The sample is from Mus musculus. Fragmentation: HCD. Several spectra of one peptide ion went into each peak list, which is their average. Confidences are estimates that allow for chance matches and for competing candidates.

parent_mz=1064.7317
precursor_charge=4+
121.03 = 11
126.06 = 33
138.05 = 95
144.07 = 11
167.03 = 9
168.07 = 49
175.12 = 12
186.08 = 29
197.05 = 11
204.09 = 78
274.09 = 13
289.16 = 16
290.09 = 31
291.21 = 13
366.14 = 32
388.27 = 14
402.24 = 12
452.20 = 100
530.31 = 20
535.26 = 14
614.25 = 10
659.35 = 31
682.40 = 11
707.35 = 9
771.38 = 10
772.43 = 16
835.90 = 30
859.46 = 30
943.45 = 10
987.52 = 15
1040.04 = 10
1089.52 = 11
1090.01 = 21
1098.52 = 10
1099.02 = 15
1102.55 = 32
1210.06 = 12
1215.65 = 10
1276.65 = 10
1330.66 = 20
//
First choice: [iTRAQ4plex]-FQDDRVTNGVHQEPNTGSS[Phospho]PGS[Phospho]PTLDIDQSIEQLNR
Match confidence: 50%
Close rivals: [iTRAQ4plex]-FQDDRVTNGVHQEPNTGS[Phospho]SPGS[Phospho]PTLDIDQSIEQLNR 10%; [iTRAQ4plex]-FQDDRVTNGVHQEPNT[Phospho]GSSPGS[Phospho]PTLDIDQSIEQLNR 5%; [iTRAQ4plex]-FQDDRVTNGVHQEPNTGSS[Phospho]PGSPT[Phospho]LDIDQSIEQLNR 5%
Too few site-determining ions to place the modification firmly.
Assigned peaks for the leading candidate: y9 at 1102.55 | y5 at 659.35 | y7 at 859.46 | b13++ at 835.90 | y11 at 1330.66 | y4 at 530.31 | y2 at 289.16 | y6 at 772.43 | b19-H3PO4++ 13C at 1099.02 | y8 at 987.52 | b3 at 535.26 | y3 at 402.24 | y1 at 175.12 | b10 at 1276.65 | b12++ at 771.38 | b19-H3PO4++ at 1098.52 | b11++ at 707.35